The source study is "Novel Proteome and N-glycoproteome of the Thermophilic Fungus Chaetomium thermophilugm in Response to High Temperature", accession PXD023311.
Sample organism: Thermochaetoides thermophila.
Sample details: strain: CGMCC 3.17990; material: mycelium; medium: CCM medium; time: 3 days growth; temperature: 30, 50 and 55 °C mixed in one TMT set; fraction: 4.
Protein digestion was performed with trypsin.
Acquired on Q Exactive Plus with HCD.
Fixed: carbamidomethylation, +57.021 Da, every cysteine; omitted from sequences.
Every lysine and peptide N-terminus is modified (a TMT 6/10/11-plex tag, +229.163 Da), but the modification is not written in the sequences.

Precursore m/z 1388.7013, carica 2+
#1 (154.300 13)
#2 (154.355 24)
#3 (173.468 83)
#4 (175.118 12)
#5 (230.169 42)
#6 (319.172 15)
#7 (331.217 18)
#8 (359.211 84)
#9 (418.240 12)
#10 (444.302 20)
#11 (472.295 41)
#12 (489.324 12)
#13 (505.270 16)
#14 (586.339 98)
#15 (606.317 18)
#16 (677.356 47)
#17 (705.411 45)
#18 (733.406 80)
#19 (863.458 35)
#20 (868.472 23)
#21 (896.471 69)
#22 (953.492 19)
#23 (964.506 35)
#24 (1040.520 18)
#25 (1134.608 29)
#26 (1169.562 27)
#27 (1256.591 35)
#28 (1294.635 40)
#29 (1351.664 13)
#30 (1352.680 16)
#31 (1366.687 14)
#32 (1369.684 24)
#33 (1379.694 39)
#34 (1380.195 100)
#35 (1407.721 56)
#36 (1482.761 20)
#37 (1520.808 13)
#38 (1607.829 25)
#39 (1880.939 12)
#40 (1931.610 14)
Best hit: ELNFYGSESILCGITSVATSVSGR
Conf.: very strong, 99%
Molecular formula: C117[13C]4H195N30[15N]O41S | Mass error: -2.6 ppm | Bond coverage: 20 of 23 | Source protein: G protein beta subunit-like protein (CTHT_0026600, G0S6L1) | Position in protein: 278-301 | Species: Chaetomium thermophilum | Precursor neutral mass: 2775.388 Da
Peaks accounted for: y1 at 175.12, y3 at 319.17, y4 at 418.24, y5 at 505.27, y6 at 606.32, y7 at 677.36, y9 at 863.46, y10 at 964.51, y12 at 1134.61, y13 at 1294.64, y14 at 1407.72, y15 at 1520.81, y16 at 1607.83, y19 at 1880.94, b1 at 359.21, b2 at 472.30, b3 at 586.34, b4 at 733.41, b5 at 896.47, b6 at 953.49, b7 at 1040.52, b8 at 1169.56, b9 at 1256.59, b10 at 1369.68, b11 at 1482.76, b10-H2O at 1351.66, a1 at 331.22, a2 at 444.30, a4 at 705.41, a5 at 868.47, precursor-H2O²⁺ at 1379.69, precursor-NH3²⁺ at 1380.20, tag ion at 230.17